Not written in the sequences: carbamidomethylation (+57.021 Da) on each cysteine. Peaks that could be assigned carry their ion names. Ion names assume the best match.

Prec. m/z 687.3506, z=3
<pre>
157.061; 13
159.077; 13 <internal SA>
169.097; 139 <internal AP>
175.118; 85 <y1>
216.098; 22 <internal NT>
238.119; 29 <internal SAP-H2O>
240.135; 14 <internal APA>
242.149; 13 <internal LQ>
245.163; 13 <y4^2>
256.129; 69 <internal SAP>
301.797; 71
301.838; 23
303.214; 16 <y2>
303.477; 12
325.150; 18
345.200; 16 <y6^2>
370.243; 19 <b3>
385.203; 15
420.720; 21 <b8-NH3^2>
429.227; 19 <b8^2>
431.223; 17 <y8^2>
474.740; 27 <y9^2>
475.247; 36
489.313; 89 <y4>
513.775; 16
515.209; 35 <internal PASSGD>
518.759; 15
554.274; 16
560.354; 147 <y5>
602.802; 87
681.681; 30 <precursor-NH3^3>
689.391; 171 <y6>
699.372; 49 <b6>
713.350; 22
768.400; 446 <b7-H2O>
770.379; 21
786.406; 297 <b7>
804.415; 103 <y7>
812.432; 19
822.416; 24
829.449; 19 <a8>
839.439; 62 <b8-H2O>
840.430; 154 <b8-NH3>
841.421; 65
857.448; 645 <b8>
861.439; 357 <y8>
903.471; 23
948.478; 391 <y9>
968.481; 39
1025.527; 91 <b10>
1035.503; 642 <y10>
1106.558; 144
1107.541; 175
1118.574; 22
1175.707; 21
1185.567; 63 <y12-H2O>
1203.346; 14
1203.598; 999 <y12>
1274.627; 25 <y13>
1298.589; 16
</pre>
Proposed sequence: KLQNTNSAPASSGDEASVKR
Estimated confidence: confident
PTMs: none
Formula: C83H142N28O33
Calculated mass: 2059.0294 Da
Error: +0.3 ppm
Explained intensity: 85%
Backbone bonds with an ion: 13 of 19
From protein: Signal recognition particle receptor subunit alpha homolog (SMACR_01309, A0A8S8ZUT1)
Neutral mass: 2059.030 Da
Residues whose order the peaks leave open: K1-Q3, N4-N6, P9-A10, S17-V18

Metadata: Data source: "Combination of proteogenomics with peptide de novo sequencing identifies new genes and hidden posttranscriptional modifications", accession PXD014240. Organism of origin: Sordaria macrospora. Sample details: strain: R19027 (wild type); genotype: wild type; genome: PRJNA391581; material: mycelium; time: 7 days; medium: BMM liquid medium; method: trypsin digestion, pH 8. The digesting enzyme was trypsin.